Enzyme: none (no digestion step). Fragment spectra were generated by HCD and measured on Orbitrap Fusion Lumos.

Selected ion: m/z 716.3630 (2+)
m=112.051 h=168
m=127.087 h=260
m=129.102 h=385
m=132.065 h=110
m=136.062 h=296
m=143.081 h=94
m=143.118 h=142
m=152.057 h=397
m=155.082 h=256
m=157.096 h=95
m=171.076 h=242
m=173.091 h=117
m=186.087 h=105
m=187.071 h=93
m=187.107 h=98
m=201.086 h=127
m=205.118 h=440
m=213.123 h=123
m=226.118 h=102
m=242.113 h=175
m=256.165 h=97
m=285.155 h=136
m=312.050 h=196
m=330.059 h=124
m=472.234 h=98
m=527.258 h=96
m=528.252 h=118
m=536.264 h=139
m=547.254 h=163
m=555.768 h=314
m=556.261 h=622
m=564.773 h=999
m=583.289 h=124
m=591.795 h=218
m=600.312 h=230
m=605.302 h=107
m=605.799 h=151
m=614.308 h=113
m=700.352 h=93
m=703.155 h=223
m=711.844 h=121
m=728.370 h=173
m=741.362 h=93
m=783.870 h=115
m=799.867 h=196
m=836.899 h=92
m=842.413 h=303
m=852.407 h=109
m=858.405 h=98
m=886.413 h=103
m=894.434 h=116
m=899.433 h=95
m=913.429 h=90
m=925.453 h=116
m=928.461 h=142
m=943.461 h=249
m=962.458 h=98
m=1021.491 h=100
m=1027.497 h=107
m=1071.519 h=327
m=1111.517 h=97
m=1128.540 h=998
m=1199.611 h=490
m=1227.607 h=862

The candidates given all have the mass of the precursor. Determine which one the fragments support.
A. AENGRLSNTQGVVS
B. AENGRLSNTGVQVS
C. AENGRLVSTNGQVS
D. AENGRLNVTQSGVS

Option A.

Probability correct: 0.99
Peaks accounted for:
129.10 int. GV-CO
157.10 int. GV
173.09 a2
186.09 int. QG
187.11 y2-H2O
201.09 b2
205.12 y2
256.17 int. GVV
285.16 int. QGV
472.23 b9++
527.26 b10-H2O++
528.25 b5
536.26 b10++
555.77 b11-H2O++
556.26 b11-NH3++
564.77 b11++
605.30 b12-H2O++
605.80 b12-NH3++
614.31 b12++
728.37 b7
842.41 b8
925.45 b9-H2O
943.46 b9
1071.52 b10
1111.52 b11-NH3
1128.54 b11
1199.61 a12
1227.61 b12